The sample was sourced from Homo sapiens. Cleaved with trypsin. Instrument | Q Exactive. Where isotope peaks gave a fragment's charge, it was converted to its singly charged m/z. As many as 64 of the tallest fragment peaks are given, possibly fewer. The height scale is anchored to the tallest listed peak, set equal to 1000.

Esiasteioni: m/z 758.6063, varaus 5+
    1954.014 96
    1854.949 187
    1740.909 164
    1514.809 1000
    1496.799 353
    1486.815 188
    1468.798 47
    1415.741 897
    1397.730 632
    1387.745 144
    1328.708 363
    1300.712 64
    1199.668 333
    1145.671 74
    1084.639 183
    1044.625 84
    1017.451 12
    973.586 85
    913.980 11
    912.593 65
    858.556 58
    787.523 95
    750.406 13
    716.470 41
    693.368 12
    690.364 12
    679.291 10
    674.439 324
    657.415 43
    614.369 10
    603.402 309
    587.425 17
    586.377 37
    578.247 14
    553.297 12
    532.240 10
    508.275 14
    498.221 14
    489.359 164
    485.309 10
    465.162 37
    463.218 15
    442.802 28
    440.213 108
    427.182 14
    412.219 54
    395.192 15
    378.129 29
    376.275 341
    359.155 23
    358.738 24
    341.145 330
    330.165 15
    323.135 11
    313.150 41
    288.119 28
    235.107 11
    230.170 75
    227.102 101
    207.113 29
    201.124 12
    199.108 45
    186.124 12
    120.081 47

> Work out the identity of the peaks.
m/z 376.275: y1 +K(tmt)
m/z 489.359: y2 +L
m/z 603.402: y3 +N
m/z 674.439: y4 +A
m/z 787.523: y5 +L
m/z 858.556: y6 +A
m/z 973.586: y7 +D
m/z 1044.625: y8 +A
m/z 1145.671: y9 +T
m/z 587.425: b1 +(tmt)-K(tmt)
m/z 716.470: b2 +E
m/z 358.738: b2++
m/z 912.593: b4 +PV
m/z 485.309: b5++ +G
m/z 1084.639: b6 +D
m/z 1199.668: b7 +D
m/z 1328.708: b8 +E
m/z 1415.741: b9 +S
m/z 1514.809: b10 +V
m/z 1740.909: b12 +PE
m/z 1854.949: b13 +N
m/z 1954.014: b14 +V
m/z 586.377: y3-NH3
m/z 657.415: y4-NH3
m/z 1397.730: b9-H2O
m/z 1496.799: b10-H2O
m/z 1300.712: a8
m/z 1387.745: a9
m/z 1486.815: a10
m/z 199.108: int. EP-CO
m/z 201.124: int. LS
m/z 207.113: int. SF-CO
m/z 227.102: int. EP
m/z 235.107: int. SF
m/z 288.119: int. TAD
m/z 323.135: int. PEN-H2O
m/z 330.165: int. DLT
m/z 341.145: int. PEN
m/z 359.155: int. TADA
m/z 378.129: int. FDD
m/z 440.213: int. VPEN
m/z 463.218: int. LSFD
m/z 465.162: int. SFDD
m/z 553.297: int. PENVL
m/z 120.081: imm. F
m/z 230.170: intact tag

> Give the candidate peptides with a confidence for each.
1. (tmt)-K(tmt)EPVGDDESVPENVLSFDDLTADALANLK(tmt)	very strong, 99%

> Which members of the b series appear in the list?
b1, b2, b4, b5, b6, b7, b8, b9, b10, b12, b13 and b14.

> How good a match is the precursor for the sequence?
m/z (calc) = 758.6068; error = -0.7 ppm.

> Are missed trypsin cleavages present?
The sequence shows 1: after K1.

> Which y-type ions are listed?
y1, y2, y3, y4, y5, y6, y7, y8 and y9.